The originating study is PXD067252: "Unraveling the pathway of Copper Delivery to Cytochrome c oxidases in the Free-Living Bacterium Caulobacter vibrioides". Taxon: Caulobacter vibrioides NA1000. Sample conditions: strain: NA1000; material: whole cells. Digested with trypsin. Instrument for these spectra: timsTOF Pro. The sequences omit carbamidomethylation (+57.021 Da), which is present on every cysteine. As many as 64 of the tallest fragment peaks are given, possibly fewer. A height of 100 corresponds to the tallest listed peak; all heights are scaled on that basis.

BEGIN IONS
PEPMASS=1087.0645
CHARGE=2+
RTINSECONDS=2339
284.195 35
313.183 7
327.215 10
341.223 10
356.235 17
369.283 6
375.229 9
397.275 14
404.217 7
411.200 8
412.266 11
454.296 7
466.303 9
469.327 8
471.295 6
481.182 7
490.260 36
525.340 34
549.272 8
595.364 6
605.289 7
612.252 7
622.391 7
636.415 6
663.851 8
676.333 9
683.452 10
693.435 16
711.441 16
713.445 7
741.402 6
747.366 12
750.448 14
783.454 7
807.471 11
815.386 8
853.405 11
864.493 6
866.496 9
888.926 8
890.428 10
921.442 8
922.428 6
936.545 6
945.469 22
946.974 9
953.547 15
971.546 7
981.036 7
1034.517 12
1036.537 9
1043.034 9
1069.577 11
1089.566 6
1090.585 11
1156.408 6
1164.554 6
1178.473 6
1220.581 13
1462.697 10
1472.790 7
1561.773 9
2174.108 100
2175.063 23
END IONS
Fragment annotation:
y4	490.260
b3	284.195
b6	525.340
y21 2+	945.469
b8	711.441
b8-H2O	693.435
b12	953.547
b9-H2O	750.448
b4	397.275
y12	1220.581
y10	1034.517
y7	747.366
b10-H2O	807.471
y19 2+	853.405
a8	683.452
y16	1462.697
y17	1561.773
y6	676.333
y3	375.229
y20 2+	888.926
y9	921.442
y5	605.289
b11-H2O	864.493
First choice: VIALAGSVGGGAGEISSAADDLSR - 99%
Explained intensity: 44%
Bond coverage: 14 of 23
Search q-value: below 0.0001
Organism: Caulobacter vibrioides
Residues the ladder does not order: V1-A3, G9-A12, G13-E14, L22-R24